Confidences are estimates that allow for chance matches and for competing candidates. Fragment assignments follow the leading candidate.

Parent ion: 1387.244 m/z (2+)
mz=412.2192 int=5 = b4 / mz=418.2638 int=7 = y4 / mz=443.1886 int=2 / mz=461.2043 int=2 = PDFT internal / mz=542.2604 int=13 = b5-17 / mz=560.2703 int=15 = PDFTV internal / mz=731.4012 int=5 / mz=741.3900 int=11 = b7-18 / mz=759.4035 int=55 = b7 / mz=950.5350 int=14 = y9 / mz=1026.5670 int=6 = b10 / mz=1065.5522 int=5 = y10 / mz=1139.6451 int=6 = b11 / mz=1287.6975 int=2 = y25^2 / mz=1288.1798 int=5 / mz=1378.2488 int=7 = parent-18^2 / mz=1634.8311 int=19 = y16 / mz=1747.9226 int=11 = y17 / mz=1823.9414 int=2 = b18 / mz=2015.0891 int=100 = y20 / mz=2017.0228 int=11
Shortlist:
1. KAPDFTVPAVLGNGEIVDSFNLASAIK | strong, 90%
Monoisotopic mass: 2772.4698 Da; Share of listed intensity explained: 92%; Backbone bonds with an ion: 8 of 26; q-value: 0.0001; Source protein: Thioredoxin peroxidase (tsaA, Q88NW9)

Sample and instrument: Biological source: Pseudomonas putida KT2440. Recorded for this sample: strain: PaW85 (KT2440 isogenic); material: whole cells; genotype: truA deletion; medium: M9 glucose + casamino acids; time: mid-log phase. Cleaved with trypsin. Instrument | LTQ Orbitrap XL.